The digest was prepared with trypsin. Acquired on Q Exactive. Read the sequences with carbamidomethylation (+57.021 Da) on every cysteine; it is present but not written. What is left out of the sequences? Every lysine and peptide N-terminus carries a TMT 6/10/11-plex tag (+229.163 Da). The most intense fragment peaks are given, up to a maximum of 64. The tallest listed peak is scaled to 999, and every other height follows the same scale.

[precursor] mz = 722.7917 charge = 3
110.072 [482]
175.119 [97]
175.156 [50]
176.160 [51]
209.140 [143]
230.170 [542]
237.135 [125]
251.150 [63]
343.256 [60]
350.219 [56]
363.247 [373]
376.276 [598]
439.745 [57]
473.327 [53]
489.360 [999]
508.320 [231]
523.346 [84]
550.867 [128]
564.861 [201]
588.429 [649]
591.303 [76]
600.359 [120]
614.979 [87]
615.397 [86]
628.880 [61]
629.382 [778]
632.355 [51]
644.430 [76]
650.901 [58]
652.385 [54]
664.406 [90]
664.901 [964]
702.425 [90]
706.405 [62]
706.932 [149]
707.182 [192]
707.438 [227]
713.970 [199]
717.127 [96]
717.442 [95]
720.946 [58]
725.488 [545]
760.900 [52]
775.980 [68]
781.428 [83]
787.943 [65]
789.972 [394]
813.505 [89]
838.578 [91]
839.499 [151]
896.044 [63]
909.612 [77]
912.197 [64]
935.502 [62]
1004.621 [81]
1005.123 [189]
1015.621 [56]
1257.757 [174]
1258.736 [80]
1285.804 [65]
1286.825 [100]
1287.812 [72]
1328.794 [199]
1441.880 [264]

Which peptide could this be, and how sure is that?
#1 LKGSGNLEAIHVIK 99%

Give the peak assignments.
imm H (110.07), HV-CO internal (209.14), whole tag (230.17), HV internal (237.14), IH internal (251.15), b1 (343.26), IHV internal (350.22), y4^2 (363.25), y1 (376.28), y2 (489.36), b6^2 (508.32), b7^2 (564.86), y3 (588.43), b8^2 (629.38), b9^2 (664.90), y4 (725.49), b11^2 (789.97), y5 (838.58), b13^2 (896.04), y6 (909.61), b8 (1257.76), b9 (1328.79), b10 (1441.88)

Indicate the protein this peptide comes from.
T-complex protein 1 subunit beta (Cct2, P80314), residues 190 to 203.

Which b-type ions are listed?
b1, b6, b7, b8, b9, b10, b11 and b13.

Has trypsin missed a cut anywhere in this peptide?
1 missed, following K2.

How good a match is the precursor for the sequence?
m/z (calc) = 722.7908; error = +1.3 ppm.